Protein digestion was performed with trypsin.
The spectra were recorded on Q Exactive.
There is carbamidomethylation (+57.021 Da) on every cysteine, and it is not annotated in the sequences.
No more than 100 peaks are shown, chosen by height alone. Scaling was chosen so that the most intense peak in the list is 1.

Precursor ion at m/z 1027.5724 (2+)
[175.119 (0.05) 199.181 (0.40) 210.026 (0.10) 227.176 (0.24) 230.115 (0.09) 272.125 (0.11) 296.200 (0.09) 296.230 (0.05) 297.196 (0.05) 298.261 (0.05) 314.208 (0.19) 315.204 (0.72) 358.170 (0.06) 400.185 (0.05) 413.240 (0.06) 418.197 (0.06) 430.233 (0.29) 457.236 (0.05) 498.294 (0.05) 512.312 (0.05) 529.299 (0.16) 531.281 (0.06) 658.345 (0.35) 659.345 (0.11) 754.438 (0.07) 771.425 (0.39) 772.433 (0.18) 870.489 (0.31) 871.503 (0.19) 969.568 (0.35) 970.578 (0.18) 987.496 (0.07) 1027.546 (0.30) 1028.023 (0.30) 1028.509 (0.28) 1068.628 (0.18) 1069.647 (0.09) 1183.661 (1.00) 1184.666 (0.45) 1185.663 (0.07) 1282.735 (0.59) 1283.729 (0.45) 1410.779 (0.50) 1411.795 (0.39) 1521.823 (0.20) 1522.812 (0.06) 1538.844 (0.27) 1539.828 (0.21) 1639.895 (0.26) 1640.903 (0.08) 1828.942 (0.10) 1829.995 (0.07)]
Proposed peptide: ILSTTQQVDVVVLEVDPAK [very strong]
Elemental formula: C91H156N22O31 | Error: -0.2 ppm | Bonds covered: 15 of 18 | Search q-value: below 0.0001 | Measured neutral mass: 2053.130 Da | Residues the ladder does not order: P17-K19
Identified fragments: [(199.181, "a2"), (227.176, "b2"), (230.115, "int(TQ)"), (296.200, "b3-H2O"), (314.208, "b3"), (315.204, "y3"), (358.170, "int(TQQ)"), (413.240, "int(VDVV)"), (418.197, "int(STTQ)"), (430.233, "y4"), (498.294, "b5-H2O"), (529.299, "y5"), (658.345, "y6"), (659.345, "y6 isotope"), (771.425, "y7"), (772.433, "y7 isotope"), (870.489, "y8"), (871.503, "b8"), (969.568, "y9"), (970.578, "y9 isotope"), (1068.628, "y10"), (1183.661, "y11"), (1184.666, "y11 isotope"), (1185.663, "y11 2nd isotope"), (1282.735, "y12"), (1283.729, "y12 isotope"), (1410.779, "y13"), (1521.823, "y14-NH3"), (1538.844, "y14"), (1639.895, "y15"), (1640.903, "y15 isotope")]